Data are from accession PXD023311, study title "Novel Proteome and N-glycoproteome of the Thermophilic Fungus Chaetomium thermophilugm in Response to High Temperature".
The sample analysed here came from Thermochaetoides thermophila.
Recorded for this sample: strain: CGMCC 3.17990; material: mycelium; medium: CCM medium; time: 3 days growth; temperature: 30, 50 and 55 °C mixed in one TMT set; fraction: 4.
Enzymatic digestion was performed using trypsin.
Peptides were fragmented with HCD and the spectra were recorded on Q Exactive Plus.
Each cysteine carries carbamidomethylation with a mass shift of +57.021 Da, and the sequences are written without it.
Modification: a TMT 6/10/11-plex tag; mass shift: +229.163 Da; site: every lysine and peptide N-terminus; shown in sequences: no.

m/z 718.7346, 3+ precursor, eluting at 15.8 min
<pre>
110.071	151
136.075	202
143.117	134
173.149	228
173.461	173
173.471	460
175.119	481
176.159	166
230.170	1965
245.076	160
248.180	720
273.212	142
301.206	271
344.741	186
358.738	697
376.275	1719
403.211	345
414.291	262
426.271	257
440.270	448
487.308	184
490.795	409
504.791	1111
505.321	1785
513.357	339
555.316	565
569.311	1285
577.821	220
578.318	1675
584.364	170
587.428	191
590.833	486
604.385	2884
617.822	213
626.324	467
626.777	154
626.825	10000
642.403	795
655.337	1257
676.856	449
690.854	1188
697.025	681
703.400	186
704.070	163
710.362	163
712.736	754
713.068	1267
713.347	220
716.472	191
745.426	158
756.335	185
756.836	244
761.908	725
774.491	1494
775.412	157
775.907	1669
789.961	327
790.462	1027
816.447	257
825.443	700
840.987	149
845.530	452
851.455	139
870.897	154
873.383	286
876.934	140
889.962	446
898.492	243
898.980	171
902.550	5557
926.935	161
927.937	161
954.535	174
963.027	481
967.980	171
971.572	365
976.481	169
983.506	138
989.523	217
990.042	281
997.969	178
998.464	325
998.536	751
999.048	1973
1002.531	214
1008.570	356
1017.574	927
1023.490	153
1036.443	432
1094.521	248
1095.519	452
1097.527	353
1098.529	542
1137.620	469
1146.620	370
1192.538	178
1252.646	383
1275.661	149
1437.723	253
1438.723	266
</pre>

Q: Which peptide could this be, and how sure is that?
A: KEYEEN[+0.9840]GAGIVEK
P(correct): 0.99

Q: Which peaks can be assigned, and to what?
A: 626.83 b6^2, 902.55 y7, 604.39 y3, 230.17 cleaved tag, 505.32 y2, 376.28 y1, 775.91 b10^2, 774.49 y5, 569.31 b5^2, 713.07 precursor-H2O^3+i, 655.34 b7^2, 690.85 b8^2, 504.79 b4^2, 1017.57 y8, 712.74 precursor-H2O^3, 825.44 b11^2, 358.74 b2^2, 1137.62 b5, 845.53 y6, 440.27 b3^2, 889.96 b12^2, 1252.65 b6, 1146.62 y9, 1008.57 b4, 1438.72 y11, 1437.72 b9, 617.82 b6-H2O^2, 136.08 imm Y, 716.47 b2, 587.43 b1, 487.31 y2-H2O, 710.36 b9-H2O^2, 245.08 internal-EN[+0.9840], 1275.66 y10

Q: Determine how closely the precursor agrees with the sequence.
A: The calculated value is m/z 718.7348, and the resulting error is -0.2 ppm.